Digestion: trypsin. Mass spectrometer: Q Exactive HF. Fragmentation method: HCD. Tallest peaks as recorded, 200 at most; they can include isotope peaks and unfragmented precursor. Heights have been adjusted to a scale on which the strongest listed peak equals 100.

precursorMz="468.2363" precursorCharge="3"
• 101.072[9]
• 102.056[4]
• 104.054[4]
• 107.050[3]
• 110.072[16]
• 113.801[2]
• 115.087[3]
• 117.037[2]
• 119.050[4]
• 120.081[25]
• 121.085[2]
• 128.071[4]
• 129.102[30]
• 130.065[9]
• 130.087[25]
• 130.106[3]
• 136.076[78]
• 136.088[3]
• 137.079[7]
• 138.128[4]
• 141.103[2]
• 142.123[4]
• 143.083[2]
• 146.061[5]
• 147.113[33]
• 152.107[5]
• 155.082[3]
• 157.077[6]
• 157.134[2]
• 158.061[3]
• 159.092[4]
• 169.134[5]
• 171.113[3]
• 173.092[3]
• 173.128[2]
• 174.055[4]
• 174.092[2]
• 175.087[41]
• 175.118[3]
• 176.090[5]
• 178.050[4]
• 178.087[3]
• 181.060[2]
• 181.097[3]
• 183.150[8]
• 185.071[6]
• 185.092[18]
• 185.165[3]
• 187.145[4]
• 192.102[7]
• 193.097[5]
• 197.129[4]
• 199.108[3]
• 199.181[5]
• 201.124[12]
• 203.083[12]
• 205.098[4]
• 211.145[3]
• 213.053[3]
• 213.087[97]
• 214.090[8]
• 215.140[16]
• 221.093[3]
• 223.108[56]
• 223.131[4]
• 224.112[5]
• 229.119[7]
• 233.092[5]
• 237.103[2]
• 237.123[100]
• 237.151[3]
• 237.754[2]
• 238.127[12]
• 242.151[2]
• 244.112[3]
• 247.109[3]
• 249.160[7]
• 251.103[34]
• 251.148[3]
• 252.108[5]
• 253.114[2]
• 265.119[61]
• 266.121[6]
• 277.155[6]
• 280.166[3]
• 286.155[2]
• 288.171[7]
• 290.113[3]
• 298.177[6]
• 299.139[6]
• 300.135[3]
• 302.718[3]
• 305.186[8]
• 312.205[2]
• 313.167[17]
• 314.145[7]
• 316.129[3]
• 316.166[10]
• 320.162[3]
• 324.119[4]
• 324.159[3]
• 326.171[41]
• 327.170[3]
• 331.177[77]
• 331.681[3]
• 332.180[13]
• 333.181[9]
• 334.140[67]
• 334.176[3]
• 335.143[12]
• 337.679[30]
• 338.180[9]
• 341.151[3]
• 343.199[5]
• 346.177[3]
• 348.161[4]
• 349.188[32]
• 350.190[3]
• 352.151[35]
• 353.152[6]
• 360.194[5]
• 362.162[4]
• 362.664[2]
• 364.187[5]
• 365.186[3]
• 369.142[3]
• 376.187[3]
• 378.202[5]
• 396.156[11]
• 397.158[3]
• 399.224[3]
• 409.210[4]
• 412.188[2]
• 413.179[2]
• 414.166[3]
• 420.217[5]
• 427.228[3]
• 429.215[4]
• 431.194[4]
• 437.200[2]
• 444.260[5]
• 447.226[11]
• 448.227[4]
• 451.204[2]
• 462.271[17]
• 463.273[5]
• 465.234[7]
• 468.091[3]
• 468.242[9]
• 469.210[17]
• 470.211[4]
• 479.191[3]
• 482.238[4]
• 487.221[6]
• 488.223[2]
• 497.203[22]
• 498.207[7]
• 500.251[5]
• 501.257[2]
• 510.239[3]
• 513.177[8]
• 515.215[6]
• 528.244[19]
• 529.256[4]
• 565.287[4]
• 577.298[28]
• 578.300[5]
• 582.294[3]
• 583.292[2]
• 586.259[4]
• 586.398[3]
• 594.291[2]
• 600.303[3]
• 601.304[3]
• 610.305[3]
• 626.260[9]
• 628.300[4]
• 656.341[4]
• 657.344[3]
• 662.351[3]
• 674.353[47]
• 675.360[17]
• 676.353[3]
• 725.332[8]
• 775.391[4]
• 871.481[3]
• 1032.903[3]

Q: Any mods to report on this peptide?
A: Yes. What should be reported: oxidation on W10.

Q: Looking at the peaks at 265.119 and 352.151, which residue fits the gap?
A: Measured gap 87.032 versus residue mass 87.032: a match to serine (S).

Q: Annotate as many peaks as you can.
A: y1 +K 147.113; y2 +W(ox) 349.188; y3 +L 462.271; y4 +D 577.298; y5 +P 674.353; y5++ 337.679; b2 +TY 265.119; b3 +S 352.151; b4 +Y 515.215; b5 +L 628.300; y1-H2O 129.102; y1-NH3 130.087; y2-H2O 331.177; y3-H2O 444.260; y5-H2O 656.341; b2-H2O 247.109; b3-H2O 334.140; b4-H2O 497.203; a2 237.123; a3 324.159; a4 487.221; a5 600.303; internal TP-CO 171.113; internal TP-H2O 181.097; internal PD-CO 185.092; internal LT-CO 187.145; internal LT-H2O 197.129; internal TP 199.108; internal DL-CO 201.124; internal PD 213.087; internal LT 215.140; internal YS-CO 223.108; internal DL 229.119; internal YS-H2O 233.092; internal YL-CO 249.160; internal YS 251.103; internal YL 277.155; internal LW(ox)-CO 288.171; internal LW(ox) 316.166; internal PDL 326.171; internal SYL-H2O 346.177; internal YLT-H2O 360.194; internal SYL 364.187; internal YLT 378.202; internal YSY-H2O 396.156; internal YSY 414.166; internal DLW(ox) 431.194; internal SYLT 465.234; internal PDLW(ox) 528.244; imm. Y 136.076; imm. W 159.092; y1-H2O isotope 130.106; imm. Y isotope 137.079; internal PD isotope 214.090; internal YS-CO isotope 224.112; a2 isotope 238.127; internal YS isotope 252.108; b2 isotope 266.121; y2-H2O isotope 332.180; b3-H2O isotope 335.143; y5++ isotope 338.180; y2 isotope 350.190; b3 isotope 353.152; internal YSY-H2O isotope 397.158; y3 isotope 463.273; a4 isotope 488.223; b4-H2O isotope 498.207; y4 isotope 578.300; y5-H2O isotope 657.344; y5 isotope 675.360

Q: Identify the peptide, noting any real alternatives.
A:
* TYSYLTPDLW(ox)K - 0.90

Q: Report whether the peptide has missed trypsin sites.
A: Missed sites: 0.

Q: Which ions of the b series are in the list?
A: b2, b3, b4 and b5.